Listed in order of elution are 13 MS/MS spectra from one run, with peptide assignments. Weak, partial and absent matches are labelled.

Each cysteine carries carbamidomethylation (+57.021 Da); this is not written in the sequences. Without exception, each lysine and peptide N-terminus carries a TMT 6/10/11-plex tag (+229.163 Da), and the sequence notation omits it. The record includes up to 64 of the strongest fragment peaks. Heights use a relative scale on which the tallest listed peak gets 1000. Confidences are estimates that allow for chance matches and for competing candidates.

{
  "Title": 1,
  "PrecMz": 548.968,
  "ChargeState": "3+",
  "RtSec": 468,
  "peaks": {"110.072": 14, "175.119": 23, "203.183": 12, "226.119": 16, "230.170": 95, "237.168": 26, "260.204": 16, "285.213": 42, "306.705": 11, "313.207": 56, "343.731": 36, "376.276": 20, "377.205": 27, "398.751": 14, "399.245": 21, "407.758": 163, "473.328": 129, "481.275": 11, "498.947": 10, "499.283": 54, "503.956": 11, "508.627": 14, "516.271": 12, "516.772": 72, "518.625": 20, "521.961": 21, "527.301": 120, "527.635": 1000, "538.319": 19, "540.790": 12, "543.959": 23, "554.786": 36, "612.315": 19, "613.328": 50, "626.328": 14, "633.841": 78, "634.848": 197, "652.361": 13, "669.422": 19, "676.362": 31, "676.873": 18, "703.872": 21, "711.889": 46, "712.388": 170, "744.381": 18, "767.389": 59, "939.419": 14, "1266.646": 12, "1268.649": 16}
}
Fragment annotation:
230.170  whole tag
237.168  y2 2+
306.705  y3-NH3 2+
343.731  y4 2+
376.276  y1
377.205  b1
399.245  y5-NH3 2+
407.758  y5 2+
473.328  y2
527.635  prec-CH4SO 3+
538.319  b3-CH4SO
634.848  y9 2+
652.361  b4-CH4SO
669.422  y4-NH3
767.389  b5-CH4SO
Rank 1: M[Oxidation]PQNN[Deamidated]QGRPK - 70% or M[Oxidation]PQN[Deamidated]NQGRPK - 20%
The fragments leave the site open.
Source protein: Nucleolin (NCL, P15771)

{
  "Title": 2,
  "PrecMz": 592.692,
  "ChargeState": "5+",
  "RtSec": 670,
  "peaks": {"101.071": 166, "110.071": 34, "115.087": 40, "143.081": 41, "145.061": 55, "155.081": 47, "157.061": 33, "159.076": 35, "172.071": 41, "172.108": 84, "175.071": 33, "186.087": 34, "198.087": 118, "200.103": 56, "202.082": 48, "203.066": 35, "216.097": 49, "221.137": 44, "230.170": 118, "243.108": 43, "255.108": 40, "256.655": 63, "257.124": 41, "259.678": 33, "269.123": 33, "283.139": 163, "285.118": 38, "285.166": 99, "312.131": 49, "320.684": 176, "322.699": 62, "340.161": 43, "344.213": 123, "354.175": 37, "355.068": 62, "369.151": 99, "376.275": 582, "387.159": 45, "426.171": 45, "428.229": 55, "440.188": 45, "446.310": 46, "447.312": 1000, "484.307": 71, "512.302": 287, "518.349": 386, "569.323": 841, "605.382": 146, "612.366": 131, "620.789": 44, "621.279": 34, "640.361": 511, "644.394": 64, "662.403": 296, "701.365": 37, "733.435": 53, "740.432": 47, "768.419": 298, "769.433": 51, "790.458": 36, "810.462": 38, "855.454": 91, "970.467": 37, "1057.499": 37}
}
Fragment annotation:
101.071  Imm-Q
115.087  AA-CO internal
143.081  AA internal
145.061  SG internal
155.081  GP internal
157.061  SS-H2O internal
159.076  SA internal
172.071  GGG internal
172.108  AQ-CO internal
175.071  SS internal
186.087  GQ internal
198.087  QS-H2O internal
200.103  AQ internal
202.082  SGG internal
203.066  SN[Deamidated] internal
216.097  QS internal
230.170  whole tag
243.108  GGAG internal
257.124  GAQ internal
259.678  y3 2+
269.123  GGGP internal
283.139  PGQ internal
322.699  y5-H2O 2+
340.161  GPGQ internal
344.213  b2
354.175  PGQA internal
376.275  y1
447.312  y2
484.307  a4
512.302  b4
518.349  y3
569.323  b5
605.382  y4
612.366  a6
640.361  b6
644.394  y5-H2O
662.403  y5
701.365  y15 2+
733.435  y6
768.419  b7
790.458  y7
855.454  b8
Rank 1: GGPAGAQSN[Deamidated]SSGGAGGGGPGQAGSGGGAGSAAK selected as M+1 - 90%
Theoretical neutral mass: 2957.4229 Da

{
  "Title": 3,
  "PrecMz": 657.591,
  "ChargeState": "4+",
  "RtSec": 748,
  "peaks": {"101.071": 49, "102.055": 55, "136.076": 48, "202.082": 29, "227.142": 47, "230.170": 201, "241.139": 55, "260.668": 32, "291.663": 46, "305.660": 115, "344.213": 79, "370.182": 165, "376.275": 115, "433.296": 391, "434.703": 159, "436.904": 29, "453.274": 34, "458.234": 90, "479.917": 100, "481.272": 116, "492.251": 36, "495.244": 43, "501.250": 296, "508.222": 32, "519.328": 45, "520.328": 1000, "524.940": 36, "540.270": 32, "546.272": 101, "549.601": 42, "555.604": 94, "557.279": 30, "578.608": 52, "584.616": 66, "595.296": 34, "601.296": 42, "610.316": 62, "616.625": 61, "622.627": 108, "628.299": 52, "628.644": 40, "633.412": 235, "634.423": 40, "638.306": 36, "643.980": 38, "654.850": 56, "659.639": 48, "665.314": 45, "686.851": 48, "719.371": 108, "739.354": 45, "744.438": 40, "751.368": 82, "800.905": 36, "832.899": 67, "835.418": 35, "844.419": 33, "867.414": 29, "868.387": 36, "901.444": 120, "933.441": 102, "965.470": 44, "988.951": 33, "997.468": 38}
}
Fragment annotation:
101.071  Imm-Q
102.055  Imm-E
136.076  Imm-Y
202.082  SN internal
230.170  whole tag
241.139  b2 2+
260.668  y3 2+
305.660  b3 2+
344.213  b1
370.182  b4 2+
376.275  y1
433.296  y2
434.703  b5 2+
453.274  a2
458.234  b7 3+
481.272  b2
501.250  b8 3+
508.222  b6 2+
520.328  y3
555.604  b9 3+
584.616  b10 3+
610.316  b3
622.627  b11 3+
633.412  y4
665.314  b12 3+
686.851  b7 2+
739.354  b4
744.438  y5-NH3
751.368  b8 2+
832.899  b9 2+
867.414  b10-H2O 2+
933.441  b11 2+
988.951  b12-NH3 2+
997.468  b12 2+
Rank 1: NHEEEM[Oxidation]KEYSNQLSGK selected as M+1 - 99%
Theoretical neutral mass: 2625.3313 Da; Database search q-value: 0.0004

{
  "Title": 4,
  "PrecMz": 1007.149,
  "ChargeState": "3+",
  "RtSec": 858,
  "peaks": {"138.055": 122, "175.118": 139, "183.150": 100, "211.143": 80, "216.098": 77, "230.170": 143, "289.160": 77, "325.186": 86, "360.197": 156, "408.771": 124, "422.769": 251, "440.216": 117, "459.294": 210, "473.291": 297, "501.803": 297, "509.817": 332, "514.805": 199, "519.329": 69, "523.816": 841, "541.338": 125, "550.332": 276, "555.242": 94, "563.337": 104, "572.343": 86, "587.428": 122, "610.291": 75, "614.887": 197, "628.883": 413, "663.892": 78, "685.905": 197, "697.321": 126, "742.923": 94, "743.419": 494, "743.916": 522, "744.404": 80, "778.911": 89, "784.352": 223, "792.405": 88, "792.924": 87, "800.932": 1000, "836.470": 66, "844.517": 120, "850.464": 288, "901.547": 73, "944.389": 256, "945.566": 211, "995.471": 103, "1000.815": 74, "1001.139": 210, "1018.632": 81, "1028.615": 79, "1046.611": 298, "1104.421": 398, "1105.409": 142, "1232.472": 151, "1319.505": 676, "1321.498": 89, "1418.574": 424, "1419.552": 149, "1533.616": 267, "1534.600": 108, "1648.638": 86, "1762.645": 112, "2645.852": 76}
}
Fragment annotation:
175.118  y1
183.150  PI-CO internal
211.143  PI internal
216.098  SQ internal
230.170  whole tag
289.160  y2
325.186  PIN internal
360.197  y3
422.769  b3 2+
473.291  b4 2+
514.805  b5-H2O 2+
523.816  b5 2+
555.242  PINDN[Deamidated] internal
563.337  b6-H2O 2+
572.343  b6 2+
587.428  b1
610.291  y5
628.883  b7 2+
685.905  b8 2+
697.321  y6
743.419  b9 2+
743.916  b9 2+ 13C
784.352  y7
792.405  b10-NH3 2+
800.932  b10 2+
844.517  b3
850.464  b11 2+
944.389  y8
945.566  b4
1000.815  prec-H2O 3+
1001.139  prec-NH3 3+
1018.632  a5
1028.615  b5-H2O
1046.611  b5
1104.421  y9
1232.472  y10
1319.505  y11
1418.574  y12
1533.616  y13
1648.638  y14
1762.645  y15
Rank 1: KQETTPINDN[Deamidated]VSQCCSSSYANR selected as M+1 - 90%
Theoretical neutral mass: 3017.4224 Da; Source protein: Albumin (ALB, A0A8V0XJ14)

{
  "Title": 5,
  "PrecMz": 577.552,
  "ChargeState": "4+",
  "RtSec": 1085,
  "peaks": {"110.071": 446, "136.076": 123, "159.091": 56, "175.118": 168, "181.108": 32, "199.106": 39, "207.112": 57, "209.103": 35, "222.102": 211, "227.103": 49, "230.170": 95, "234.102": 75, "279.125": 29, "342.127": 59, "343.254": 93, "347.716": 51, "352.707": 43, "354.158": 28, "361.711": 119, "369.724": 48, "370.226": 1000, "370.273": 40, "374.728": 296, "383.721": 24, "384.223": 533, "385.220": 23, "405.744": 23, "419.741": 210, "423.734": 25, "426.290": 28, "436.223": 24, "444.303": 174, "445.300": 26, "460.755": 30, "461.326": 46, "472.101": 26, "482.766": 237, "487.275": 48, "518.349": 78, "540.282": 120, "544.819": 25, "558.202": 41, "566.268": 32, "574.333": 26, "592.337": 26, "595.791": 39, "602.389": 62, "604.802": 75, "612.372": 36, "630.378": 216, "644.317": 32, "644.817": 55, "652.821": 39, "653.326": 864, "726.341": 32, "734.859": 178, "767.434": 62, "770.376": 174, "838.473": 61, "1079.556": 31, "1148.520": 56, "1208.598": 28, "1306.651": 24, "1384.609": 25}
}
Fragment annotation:
110.071  Imm-H
136.076  Imm-Y
159.091  Imm-W
175.118  y1
181.108  HA-CO internal
199.106  PE-CO internal
209.103  HA internal
227.103  PE internal
230.170  whole tag
342.127  PED internal
343.254  b1
374.728  y4 2+
384.223  b4 2+
419.741  b5 2+
423.734  y5-NH3 2+
426.290  b2-H2O
444.303  b2
482.766  y6 2+
540.282  y7 2+
558.202  PEDTD internal
595.791  y8-H2O 2+
602.389  a3
604.802  y8 2+
612.372  b3-H2O
630.378  b3
644.317  y9-H2O 2+
644.817  y9-NH3 2+
653.326  y9 2+
726.341  y10-NH3 2+
734.859  y10 2+
767.434  b4
770.376  y11 2+
838.473  b5
1079.556  y7
1208.598  y8
Rank 1: LTWHAYPEDTDSKER selected as M+1 - 99%
Theoretical neutral mass: 2305.1745 Da; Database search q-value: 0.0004; Source protein: Chromobox 5 (CBX5, A0A8V0ZRD1)

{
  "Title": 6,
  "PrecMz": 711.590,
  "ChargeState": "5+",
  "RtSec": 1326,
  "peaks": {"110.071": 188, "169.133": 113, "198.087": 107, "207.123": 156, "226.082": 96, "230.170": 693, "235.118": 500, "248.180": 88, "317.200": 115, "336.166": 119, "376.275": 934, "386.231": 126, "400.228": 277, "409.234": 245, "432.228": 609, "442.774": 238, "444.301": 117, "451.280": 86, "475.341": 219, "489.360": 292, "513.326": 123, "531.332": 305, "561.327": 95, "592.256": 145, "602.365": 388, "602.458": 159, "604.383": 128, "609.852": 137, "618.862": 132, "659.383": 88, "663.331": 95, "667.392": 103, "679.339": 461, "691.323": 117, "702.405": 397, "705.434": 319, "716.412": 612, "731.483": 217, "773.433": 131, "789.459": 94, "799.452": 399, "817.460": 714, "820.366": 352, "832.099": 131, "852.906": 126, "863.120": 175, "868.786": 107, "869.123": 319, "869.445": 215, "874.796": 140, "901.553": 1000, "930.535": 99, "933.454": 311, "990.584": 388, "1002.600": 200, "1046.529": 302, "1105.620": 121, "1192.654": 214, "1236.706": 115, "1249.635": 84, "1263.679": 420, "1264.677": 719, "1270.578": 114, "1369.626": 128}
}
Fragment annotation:
110.071  Imm-H
207.123  PH-CO internal
230.170  whole tag
235.118  PH internal
336.166  PHT internal
376.275  y1
444.301  b2
451.280  y6 2+
475.341  y2
513.326  b3-H2O
531.332  b3
561.327  y8-H2O 2+
602.365  b4
604.383  y3
609.852  y9-H2O 2+
618.862  y9 2+
659.383  y10-H2O 2+
705.434  y4
716.412  b5
789.459  a6
799.452  b6-H2O
817.460  b6
832.099  y18 3+
874.796  y19 3+
901.553  y6
930.535  b7
1002.600  y7
1236.706  y9
Rank 1: TLSANTIQNEEENAKDVPHTPVTEVK selected as M+2 - 98%
Theoretical neutral mass: 3550.9087 Da; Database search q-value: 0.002; Source protein: Non-SMC condensin I complex subunit G (NCAPG, A0A1D5PE93)

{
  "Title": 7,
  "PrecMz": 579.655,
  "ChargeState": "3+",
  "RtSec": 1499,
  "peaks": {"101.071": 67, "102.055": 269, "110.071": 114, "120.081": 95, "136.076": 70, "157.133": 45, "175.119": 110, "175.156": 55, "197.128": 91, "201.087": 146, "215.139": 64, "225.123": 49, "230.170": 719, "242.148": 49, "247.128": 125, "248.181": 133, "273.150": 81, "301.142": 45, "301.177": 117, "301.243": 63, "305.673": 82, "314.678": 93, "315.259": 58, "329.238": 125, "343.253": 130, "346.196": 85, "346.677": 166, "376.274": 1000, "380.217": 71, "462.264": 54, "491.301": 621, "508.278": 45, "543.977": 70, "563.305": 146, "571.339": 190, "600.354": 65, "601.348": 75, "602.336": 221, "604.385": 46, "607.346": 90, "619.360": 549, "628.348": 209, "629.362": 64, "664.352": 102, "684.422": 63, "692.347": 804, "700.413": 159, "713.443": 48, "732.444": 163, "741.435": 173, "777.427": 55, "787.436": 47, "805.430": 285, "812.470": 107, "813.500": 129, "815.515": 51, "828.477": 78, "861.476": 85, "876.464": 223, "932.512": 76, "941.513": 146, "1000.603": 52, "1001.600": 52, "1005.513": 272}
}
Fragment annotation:
101.071  Imm-Q
102.055  Imm-E
201.087  AE internal
230.170  whole tag
242.148  LQ internal
315.259  a1
343.253  b1
376.274  y1
491.301  y2
601.348  y3-H2O
602.336  y3-NH3
619.360  y3
628.348  b4-CH4SO
664.352  a4
692.347  b4
732.444  y4
741.435  b5-CH4SO
805.430  b5
812.470  b6-CH4SO
876.464  b6
941.513  b7-CH4SO
1005.513  b7
Rank 1: IDM[Oxidation]SLAELQN[Deamidated]K - 99%
Theoretical neutral mass: 1735.9432 Da; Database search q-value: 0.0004; Source protein: BCLAF1 and THRAP3 family member 3 (CXorf23, F1NKX9)

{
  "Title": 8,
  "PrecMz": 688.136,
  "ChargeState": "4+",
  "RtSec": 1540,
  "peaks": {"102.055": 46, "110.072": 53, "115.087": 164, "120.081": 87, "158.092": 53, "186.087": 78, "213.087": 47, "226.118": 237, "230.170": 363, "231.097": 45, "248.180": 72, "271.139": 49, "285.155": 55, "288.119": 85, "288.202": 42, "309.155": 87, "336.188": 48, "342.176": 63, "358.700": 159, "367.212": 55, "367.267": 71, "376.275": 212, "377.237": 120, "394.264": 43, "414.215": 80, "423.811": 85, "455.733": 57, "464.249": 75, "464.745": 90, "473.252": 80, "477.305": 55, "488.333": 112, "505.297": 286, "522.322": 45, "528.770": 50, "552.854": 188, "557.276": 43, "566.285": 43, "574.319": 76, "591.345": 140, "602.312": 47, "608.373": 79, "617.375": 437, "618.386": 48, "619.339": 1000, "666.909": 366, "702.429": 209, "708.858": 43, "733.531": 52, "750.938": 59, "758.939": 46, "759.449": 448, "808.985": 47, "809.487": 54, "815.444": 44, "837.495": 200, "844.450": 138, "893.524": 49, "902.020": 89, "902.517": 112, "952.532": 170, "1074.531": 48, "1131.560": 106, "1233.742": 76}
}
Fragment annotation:
102.055  Imm-E
120.081  Imm-F
158.092  NA-CO internal
186.087  NA internal
213.087  TE-H2O internal
226.118  PQ internal
230.170  whole tag
231.097  TE internal
271.139  GVN internal
285.155  VNA internal
288.119  TEG internal
342.176  GVNA internal
367.267  y2 2+
376.275  y1
377.237  b1
423.811  y3 2+
477.305  a2
488.333  y4 2+
505.297  b2
552.854  y5 2+
591.345  a3
602.312  b3-NH3
608.373  y6-H2O 2+
617.375  y6 2+
619.339  b3
666.909  y7 2+
702.429  y8 2+
733.531  y2
750.938  y9-NH3 2+
759.449  y9 2+
808.985  y10 2+
809.487  y10 2+ 13C
837.495  y11 2+
844.450  b5
902.020  y12 2+
902.517  y12 2+ 13C
952.532  y13 2+
1074.531  b7
1131.560  b8
1233.742  y6
Rank 1: FQNPQTEGVNAVEEEIKK selected as M+2 - 99%
Theoretical neutral mass: 2746.5110 Da; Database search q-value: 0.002; Source protein: non-specific serine/threonine protein kinase (AAK1, A0A8V0Z2Z3)

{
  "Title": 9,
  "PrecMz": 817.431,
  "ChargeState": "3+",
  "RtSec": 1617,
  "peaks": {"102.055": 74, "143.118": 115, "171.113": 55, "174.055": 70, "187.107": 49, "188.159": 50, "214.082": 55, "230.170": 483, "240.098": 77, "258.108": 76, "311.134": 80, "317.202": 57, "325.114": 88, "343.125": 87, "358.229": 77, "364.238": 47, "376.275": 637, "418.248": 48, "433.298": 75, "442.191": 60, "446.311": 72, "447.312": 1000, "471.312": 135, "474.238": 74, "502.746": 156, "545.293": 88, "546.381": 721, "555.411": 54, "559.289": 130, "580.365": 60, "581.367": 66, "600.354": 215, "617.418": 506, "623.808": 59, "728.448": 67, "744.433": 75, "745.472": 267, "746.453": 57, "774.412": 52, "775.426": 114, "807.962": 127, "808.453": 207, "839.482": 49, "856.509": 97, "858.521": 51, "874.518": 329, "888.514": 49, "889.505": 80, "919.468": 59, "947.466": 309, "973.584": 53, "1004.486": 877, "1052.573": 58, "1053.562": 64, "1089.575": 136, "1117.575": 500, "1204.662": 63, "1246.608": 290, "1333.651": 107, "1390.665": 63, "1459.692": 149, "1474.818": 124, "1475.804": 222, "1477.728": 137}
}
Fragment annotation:
102.055  Imm-E
143.118  GI-CO internal
171.113  GI internal
187.107  SV internal
230.170  whole tag
240.098  EQ-H2O internal
258.108  EQ internal
358.229  b2
376.275  y1
447.312  y2
471.312  b3
546.381  y3
600.354  b4
617.418  y4
728.448  y5-NH3
745.472  y5
856.509  y6-H2O
874.518  y6
919.468  a6
947.466  b6
973.584  y7
1004.486  b7
1089.575  a8
1117.575  b8
1204.662  y10
1246.608  b9
1333.651  b10
1390.665  b11
1459.692  b12-H2O
Rank 1: GAIEW[Dioxidation]EGIESGSVEQAVAK - 90%
Theoretical neutral mass: 2449.2742 Da; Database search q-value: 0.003

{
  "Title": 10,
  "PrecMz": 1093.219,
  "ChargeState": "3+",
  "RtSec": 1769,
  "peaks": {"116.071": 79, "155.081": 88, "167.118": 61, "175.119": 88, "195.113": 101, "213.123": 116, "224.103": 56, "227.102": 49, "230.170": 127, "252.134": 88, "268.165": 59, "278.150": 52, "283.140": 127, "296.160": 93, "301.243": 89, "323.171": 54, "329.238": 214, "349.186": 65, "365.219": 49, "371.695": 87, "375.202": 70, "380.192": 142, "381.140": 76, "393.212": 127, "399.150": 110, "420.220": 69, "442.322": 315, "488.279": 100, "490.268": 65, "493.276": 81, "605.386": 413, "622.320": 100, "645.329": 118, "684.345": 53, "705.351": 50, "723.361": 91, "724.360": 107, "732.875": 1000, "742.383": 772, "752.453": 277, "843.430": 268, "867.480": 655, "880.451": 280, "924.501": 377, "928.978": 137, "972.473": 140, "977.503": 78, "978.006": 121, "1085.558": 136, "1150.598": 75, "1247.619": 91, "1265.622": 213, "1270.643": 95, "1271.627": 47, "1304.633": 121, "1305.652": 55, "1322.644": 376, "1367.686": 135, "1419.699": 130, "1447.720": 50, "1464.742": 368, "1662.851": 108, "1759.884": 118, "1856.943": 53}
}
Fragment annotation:
155.081  GP internal
167.118  PP-CO internal
175.119  y1
195.113  PP internal
227.102  PE internal
230.170  whole tag
252.134  GPP internal
278.150  PPT-H2O internal
283.140  PGQ internal
296.160  PPT internal
301.243  a1
323.171  y7 2+
329.238  b1
349.186  GPPP internal
371.695  y8 2+
380.192  PPGQ internal
393.212  PPPT internal
399.150  DGPE internal
420.220  y4
442.322  b2
490.268  PPPPT internal
493.276  PPGQL internal
605.386  b3
622.320  PPGQLE internal
645.329  y7
684.345  y14 2+
732.875  y15 2+
742.383  y8
752.453  b4
843.430  y9
867.480  b5
880.451  y18 2+
924.501  b6
928.978  y19 2+
972.473  y10
977.503  y20 2+
978.006  y20 2+ 13C
1085.558  y11
1150.598  b8
1247.619  b9-H2O
1265.622  b9
1270.643  y13
1304.633  b10-H2O
1322.644  b10
1367.686  y14
1419.699  b11
1447.720  y15-NH3
1464.742  y15
1662.851  y17
1759.884  y18
1856.943  y19
Rank 1: VLYFDGPEDGPPPPTPPGQLETPPGASSAR selected as M+2 - 99%
Theoretical neutral mass: 3274.6349 Da; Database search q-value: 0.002; Source protein: Extended synaptotagmin-1 (ESYT1, A0A8V1A0A0)

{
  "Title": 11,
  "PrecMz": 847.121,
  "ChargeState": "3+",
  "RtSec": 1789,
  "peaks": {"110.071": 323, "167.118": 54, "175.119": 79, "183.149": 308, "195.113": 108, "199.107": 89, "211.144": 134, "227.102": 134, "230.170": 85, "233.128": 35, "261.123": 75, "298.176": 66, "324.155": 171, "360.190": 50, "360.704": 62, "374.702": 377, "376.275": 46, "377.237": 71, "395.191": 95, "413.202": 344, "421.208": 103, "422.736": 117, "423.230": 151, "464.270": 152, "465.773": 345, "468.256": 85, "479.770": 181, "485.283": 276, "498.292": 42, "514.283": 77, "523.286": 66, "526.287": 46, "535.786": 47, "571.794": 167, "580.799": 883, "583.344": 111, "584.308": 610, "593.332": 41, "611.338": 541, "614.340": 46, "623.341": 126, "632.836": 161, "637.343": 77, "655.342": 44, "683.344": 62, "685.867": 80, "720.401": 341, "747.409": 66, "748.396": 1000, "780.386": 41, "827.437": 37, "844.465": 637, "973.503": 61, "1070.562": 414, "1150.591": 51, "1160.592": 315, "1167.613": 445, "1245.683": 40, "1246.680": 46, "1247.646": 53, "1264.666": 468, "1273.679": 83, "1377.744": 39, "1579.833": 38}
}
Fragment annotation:
110.071  Imm-H
167.118  PP-CO internal
175.119  y1
183.149  PI-CO internal
195.113  PP internal
199.107  PE-CO internal
211.144  PI internal
227.102  PE internal
230.170  whole tag
233.128  PY-CO internal
261.123  PY internal
298.176  PIS internal
324.155  PPE internal
360.190  PYV internal
374.702  b4 2+
377.237  b1
413.202  PISD internal
421.208  PPPE internal
422.736  y7 2+
423.230  b5 2+
464.270  b2
468.256  y4-NH3
479.770  b6 2+
485.283  y4
514.283  b7-H2O 2+
523.286  b7 2+
526.287  PISDL internal
535.786  y9 2+
571.794  b8-H2O 2+
580.799  b8 2+
583.344  a3
584.308  y10 2+
593.332  b3-H2O
611.338  b3
623.341  PISDLP internal
632.836  y11 2+
637.343  b9 2+
683.344  PPEPYV internal
685.867  b10 2+
720.401  a4
747.409  y6
748.396  b4
827.437  b5-H2O
844.465  y7
973.503  y8
1070.562  y9
1150.591  y10-NH3
1160.592  b8
1167.613  y10
1245.683  a9
1246.680  a9 13C
1247.646  y11-NH3
1264.666  y11
1273.679  b9
1377.744  y12
Rank 1: FSFHPISDLPPPEPYVPVNR selected as M+2 - 99%
Theoretical neutral mass: 2536.3317 Da; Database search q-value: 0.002

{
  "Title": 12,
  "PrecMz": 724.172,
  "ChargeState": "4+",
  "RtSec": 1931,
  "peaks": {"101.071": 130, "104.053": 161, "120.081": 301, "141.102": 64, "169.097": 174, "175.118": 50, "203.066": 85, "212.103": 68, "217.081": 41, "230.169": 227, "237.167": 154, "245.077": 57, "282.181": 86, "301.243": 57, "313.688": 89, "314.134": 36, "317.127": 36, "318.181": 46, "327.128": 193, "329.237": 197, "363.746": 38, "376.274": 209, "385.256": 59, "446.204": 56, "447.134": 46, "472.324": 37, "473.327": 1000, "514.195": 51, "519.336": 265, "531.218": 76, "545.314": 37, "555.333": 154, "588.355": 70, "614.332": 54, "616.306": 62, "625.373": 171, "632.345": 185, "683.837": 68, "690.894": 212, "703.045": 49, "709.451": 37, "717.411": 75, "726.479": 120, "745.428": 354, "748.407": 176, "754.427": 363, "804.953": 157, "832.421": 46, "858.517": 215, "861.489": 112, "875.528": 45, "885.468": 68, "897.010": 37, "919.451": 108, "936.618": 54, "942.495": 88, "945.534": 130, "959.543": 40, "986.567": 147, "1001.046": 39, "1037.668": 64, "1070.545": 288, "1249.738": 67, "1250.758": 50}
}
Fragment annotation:
101.071  Imm-Q
104.053  Imm-M
175.118  y1
230.169  whole tag
301.243  a1
314.134  PDT internal
329.237  b1
363.746  y4 2+
519.336  y7 2+
545.314  b3
614.332  b4-H2O
625.373  y9 2+
632.345  b4
690.894  y10 2+
709.451  y4-NH3
726.479  y4
745.428  b5
748.407  y11 2+
804.953  y12 2+
858.517  b6
861.489  y13 2+
897.010  y14 2+
936.618  y6
986.567  b7
1037.668  y7
1249.738  y9
Rank 1: VSESLLQP[Oxidation]AILDMPDTPIPPKR selected as M+2 - 90%
Theoretical neutral mass: 2890.6244 Da; Source protein: Structural maintenance of chromosomes flexible hinge domain-containing protein 1 (SMCHD1, A0A8V0X257)

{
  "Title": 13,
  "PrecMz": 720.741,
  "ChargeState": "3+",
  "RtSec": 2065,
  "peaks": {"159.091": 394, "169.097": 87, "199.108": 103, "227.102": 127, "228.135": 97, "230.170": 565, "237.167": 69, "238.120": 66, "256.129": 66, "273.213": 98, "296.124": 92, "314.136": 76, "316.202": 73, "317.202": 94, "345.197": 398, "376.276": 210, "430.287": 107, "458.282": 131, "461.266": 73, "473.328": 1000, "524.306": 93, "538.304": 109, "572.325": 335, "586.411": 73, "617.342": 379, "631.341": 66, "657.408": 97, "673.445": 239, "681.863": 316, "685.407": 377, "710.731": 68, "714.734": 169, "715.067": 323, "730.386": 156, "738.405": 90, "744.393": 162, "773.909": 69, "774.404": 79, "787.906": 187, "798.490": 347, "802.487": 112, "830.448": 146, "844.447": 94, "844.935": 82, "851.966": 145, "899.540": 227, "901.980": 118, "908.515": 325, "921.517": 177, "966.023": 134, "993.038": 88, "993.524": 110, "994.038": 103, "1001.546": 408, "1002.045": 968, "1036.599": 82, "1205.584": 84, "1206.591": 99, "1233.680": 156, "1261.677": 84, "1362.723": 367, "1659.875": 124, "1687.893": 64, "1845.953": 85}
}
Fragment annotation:
159.091  Imm-W
169.097  PA internal
228.135  LN internal
230.170  whole tag
237.167  y2 2+
238.120  PAS-H2O internal
256.129  PAS internal
317.202  a1
345.197  b1
376.276  y1
430.287  a2
458.282  b2
461.266  y6 2+
473.328  y2
572.325  b3
586.411  y3
657.408  a4
673.445  y4
681.863  y10 2+
685.407  b4
714.734  prec-H2O 3+
715.067  prec-NH3 3+
738.405  y11 2+
798.490  b5
851.966  y13 2+
908.515  y14 2+
921.517  y6
1036.599  b8-NH3
1362.723  y10
1687.893  b13
Rank 1: DLNLLPASWPESLPK and a sodium ion in place of a proton (+21.982 Da), position not fixed by the fragments - 90%
Source protein: Prostaglandin reductase 1 (PTGR1, A0A8V0XV85)

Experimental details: The sample comes from Gallus gallus. The study examines how reticuloendotheliosis virus infection changes the proteome of the chicken bursa of Fabricius over time. Uninfected control chickens were compared with chickens 7, 14, 21 and 28 days after intraperitoneal infection, three chickens per group, using TMT labelling with all groups pooled in each multiplexed set. Recorded for this sample: strain: specific-pathogen-free chicken; material: bursa of Fabricius; fraction: 8. Cleavage enzyme: trypsin. How were the spectra acquired? On Q Exactive Plus, using HCD.